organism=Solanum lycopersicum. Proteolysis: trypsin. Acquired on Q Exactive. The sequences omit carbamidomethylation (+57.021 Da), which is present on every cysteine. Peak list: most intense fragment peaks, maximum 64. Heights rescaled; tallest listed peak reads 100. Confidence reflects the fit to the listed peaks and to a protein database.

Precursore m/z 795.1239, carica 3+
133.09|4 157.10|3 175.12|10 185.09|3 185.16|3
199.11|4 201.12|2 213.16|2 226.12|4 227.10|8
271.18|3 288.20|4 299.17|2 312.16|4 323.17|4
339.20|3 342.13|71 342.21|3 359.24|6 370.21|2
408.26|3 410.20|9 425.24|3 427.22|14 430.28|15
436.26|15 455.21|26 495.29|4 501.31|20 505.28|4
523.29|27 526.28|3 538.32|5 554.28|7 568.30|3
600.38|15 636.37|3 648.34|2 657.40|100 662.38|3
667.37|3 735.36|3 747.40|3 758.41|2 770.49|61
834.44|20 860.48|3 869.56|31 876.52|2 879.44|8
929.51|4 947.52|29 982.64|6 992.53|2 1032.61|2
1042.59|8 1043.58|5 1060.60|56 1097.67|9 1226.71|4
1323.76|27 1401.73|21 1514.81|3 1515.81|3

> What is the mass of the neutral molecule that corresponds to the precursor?
2382.350 Da; that is (m/z − 1.00728) times 3.

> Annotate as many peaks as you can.
y1 175.12, y2 288.20, y3 359.24, y4 430.28, y5 501.31, y6 600.38, y7 657.40, y8 770.49, y9 869.56, y10 982.64, y11 1097.67, y12 1226.71, y13 1323.76, y13++ 662.38, b2 185.09, b4 410.20, b5 523.29, b7 735.36, b8 834.44, b9 947.52, b10 1060.60, b13 1401.73, b14 1514.81, y2-NH3 271.18, y3-NH3 342.21, b5-H2O 505.28, b9-H2O 929.51, b10-H2O 1042.59, b10-NH3 1043.58, a2 157.10, a5 495.29, a10 1032.61, internal VI-CO 185.16, internal PE-CO 199.11, internal VI 213.16, internal PQ 226.12, internal PE 227.10, internal GVAA 299.17, internal PDV 312.16, internal PPQ 323.17, internal PQI 339.20, internal PED 342.13, internal IPDV 425.24, internal PPQI 436.26, internal LPED 455.21, internal PDVIL 538.32, internal PEDIV 554.28, internal PPQIPD 648.34, internal PEDIVL 667.37, b14 isotope 1515.81

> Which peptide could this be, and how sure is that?
1. SPPQIPDVILPEDIVLGVAAALR	0.99

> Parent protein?
Reticulon-like protein (LOC101260015, A0A3Q7G2N3), residues 130 to 152.

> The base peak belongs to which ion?
The m/z 657.40 peak is y7, meaning the last 7 residues (GVAAALR), charge 1+.

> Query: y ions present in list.
y1, y2, y3, y4, y5, y6, y7, y8, y9, y10, y11, y12 and y13.